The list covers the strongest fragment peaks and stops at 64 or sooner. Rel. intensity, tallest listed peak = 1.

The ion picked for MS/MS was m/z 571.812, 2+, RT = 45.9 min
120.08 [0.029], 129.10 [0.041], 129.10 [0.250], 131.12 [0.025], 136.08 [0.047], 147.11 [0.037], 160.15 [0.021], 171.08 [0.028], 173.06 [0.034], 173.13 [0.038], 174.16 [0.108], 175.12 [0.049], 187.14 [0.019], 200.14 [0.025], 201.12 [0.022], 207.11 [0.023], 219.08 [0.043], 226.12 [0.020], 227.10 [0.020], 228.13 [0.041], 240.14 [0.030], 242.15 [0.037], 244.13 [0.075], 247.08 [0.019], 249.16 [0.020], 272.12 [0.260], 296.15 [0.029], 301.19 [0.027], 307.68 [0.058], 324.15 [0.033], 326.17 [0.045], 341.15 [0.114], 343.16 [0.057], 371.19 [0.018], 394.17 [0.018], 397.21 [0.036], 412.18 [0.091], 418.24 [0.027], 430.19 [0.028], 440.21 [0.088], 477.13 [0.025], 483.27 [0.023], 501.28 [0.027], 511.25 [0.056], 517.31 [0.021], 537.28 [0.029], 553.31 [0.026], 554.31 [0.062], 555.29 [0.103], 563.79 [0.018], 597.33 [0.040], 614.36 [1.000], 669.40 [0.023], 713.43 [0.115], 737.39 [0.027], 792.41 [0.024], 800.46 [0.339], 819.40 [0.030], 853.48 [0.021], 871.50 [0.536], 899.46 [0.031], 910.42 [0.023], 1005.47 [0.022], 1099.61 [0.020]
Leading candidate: N[Deamidated]GVASVPVATAR
Match confidence: 98%
Modified residues: deamidation on N1; Molecular formula: C48H83N15O17; Bond coverage: 8 of 11; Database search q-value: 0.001; Protein match: Zn(2+) transporter (ZRT3, A0A1D8PGH6); Species: Candida albicans
Fragment ions: {"173.06": "b2", "175.12": "y1", "228.13": "GVA internal", "244.13": "a3", "272.12": "b3", "307.68": "y6 2+", "343.16": "b4", "412.18": "b5-H2O", "418.24": "y4", "430.19": "b5", "511.25": "b6-H2O", "517.31": "y5", "597.33": "y6-NH3", "614.36": "y6", "713.43": "y7", "800.46": "y8", "853.48": "y9-H2O", "871.50": "y9"}

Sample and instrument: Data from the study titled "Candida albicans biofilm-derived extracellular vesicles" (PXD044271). Biological source: Candida albicans. Sample conditions: strain: SC5314; material: biofilm-derived extracellular vesicles; medium: RPMI 1640 with HEPES; time: 48 h biofilm growth. Digestion enzyme: trypsin. Analysis was carried out on Q Exactive HF.